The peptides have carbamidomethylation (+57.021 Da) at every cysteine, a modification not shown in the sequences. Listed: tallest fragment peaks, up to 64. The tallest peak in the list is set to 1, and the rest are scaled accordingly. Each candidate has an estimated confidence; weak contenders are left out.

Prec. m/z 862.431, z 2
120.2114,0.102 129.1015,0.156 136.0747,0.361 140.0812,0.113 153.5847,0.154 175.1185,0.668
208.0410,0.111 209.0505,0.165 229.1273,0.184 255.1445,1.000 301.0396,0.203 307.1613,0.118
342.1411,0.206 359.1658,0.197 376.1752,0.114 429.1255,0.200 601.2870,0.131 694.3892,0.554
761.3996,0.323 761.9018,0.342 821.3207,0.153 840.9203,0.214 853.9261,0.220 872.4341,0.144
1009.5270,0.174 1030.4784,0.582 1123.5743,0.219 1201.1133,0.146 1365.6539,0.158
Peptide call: SDRLENTVDYATIAR
Confidence: high, 99%
PTMs: none | Elemental formula: C72H118N22O27 | Protein: 7,8-dihydroneopterin aldolase (NITMOv2_1436, A0A0K2GA86) | Position in protein: 45-59 | Precursor neutral mass: 1722.847 Da | Residues whose order the peaks leave open: S1-D2, L4-E5, T7-D9, Y10-A14
Identified fragments: 175.1185 = y1, 694.3892 = y6, 1009.5270 = y9, 1123.5743 = y10, 761.3996 = y13^2, 359.1658 = b3, 601.2870 = b5, 1030.4784 = b9, 229.1273 = y2-17, 342.1411 = b3-17, 853.9261 = precursor-17^2, 136.0747 = imm. Y, 761.9018 = y13^2 M+1

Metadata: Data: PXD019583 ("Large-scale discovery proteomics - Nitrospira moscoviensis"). Sample species: Nitrospira moscoviensis. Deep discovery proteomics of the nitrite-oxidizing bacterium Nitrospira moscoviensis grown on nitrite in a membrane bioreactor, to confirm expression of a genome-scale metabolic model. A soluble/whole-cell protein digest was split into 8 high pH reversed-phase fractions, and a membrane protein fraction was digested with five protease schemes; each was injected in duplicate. Enzymatic digestion was performed using trypsin. Instrument | Q Exactive.